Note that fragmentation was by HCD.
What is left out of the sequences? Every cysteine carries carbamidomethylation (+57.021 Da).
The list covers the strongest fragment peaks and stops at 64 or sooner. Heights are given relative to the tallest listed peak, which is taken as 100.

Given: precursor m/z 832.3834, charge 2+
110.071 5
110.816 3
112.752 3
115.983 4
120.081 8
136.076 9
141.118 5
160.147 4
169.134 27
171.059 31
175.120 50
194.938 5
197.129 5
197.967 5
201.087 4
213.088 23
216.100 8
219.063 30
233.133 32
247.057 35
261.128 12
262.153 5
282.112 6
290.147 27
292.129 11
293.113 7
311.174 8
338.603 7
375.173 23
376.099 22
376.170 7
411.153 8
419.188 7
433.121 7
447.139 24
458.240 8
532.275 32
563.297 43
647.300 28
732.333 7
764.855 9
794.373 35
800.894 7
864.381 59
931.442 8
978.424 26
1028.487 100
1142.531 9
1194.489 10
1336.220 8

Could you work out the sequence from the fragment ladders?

Precursor neutral mass is 1662.752 Da (m/z 832.3834, charge state 2+).

Start at 19.018 (water plus a proton) and follow the y series from the C-terminus:
y1 175.120: +156.102 = R
y2 290.147: +115.027 = D
y3 419.188: +129.041 = E
y4 532.275: +113.087 = L/I
y5 647.300: +115.025 = D
y6 794.373: +147.073 = F
y7 931.442: +137.069 = H
y8 1028.487: +97.045 = P
y9 1142.531: +114.044 = N
Step from the last y ion to MH+: 521.23 = residues not identified by this step

With a proton (1.007) as the starting point, the b ladder from the N-terminus reads:
b2 261.128: +260.121 = a gap, perhaps L/I + M(+15.99), or P + Y
b3 375.173: +114.045 = N

From b 375.173, y 1142.531 and the neutral mass: 147.06 = F

Combined: <gap 260.121>NFNPHFDLEDR. These steps give only the mass of each gap. I and L are not distinguished.

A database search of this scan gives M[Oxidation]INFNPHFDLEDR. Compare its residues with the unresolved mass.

260.121 Da is M[Oxidation]I, whose residues add up to 260.119.
Whole peptide: calculated 1662.746 Da, measured 1662.752.

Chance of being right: 99%
Fragment ions: 1028.487 y8; 175.120 y1; 794.373 y6; 532.275 y4; 233.133 a2; 647.300 y5; 290.147 y2; 375.173 b3; 261.128 b2; 1142.531 y9; 120.081 immonium F; 458.240 b4-CH4SO; 931.442 y7; 311.174 b3-CH4SO; 419.188 y3; 110.071 immonium H; 197.129 b2-CH4SO